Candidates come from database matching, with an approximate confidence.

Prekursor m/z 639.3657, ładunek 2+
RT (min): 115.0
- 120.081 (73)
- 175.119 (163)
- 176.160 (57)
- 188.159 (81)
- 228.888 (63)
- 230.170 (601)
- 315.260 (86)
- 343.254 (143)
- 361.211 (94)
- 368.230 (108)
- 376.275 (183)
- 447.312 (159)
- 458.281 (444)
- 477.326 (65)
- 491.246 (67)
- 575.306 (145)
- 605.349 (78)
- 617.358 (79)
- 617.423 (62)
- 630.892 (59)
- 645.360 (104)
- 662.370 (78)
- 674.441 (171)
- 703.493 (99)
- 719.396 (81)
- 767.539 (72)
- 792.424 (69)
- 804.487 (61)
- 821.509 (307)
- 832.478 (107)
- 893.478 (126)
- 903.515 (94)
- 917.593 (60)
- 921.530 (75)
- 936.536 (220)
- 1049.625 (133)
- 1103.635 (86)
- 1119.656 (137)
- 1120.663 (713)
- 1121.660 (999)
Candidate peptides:
* [+229.1629]-GIMNFTPIR | 90%
Mods: a TMT 6/10/11-plex tag on the N-terminus
Calculated mass: 1276.7165 Da
Precursor mass error: +0.3 ppm
Bonds covered: 4 of 8
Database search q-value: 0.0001
Taxon: Lacticaseibacillus rhamnosus
Order taken from the database: G1-N4, P7-I8
Identified fragments: y1 +R 175.12, b4 645.36, b5 +F 792.42, b6 +T 893.48, y3-17 368.23, imm. F 120.08, intact tag 230.17
Another precursor seems to contribute: [+229.1629]-LDFGGIAK[+229.1629], 2+, precursor 639.90. Ions: y1 376.28, y2 447.31, b2 458.28, b3 605.35, y4 617.42, b4 662.37, y5 674.44, b5 719.40, y6 821.51, b6 832.48, b7 903.52, y7 936.54

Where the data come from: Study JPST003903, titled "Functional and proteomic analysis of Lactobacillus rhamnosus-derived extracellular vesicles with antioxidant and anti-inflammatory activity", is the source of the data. Species of origin: Lacticaseibacillus rhamnosus. Enzymatic digestion was performed using trypsin. Ion dissociation was performed by HCD.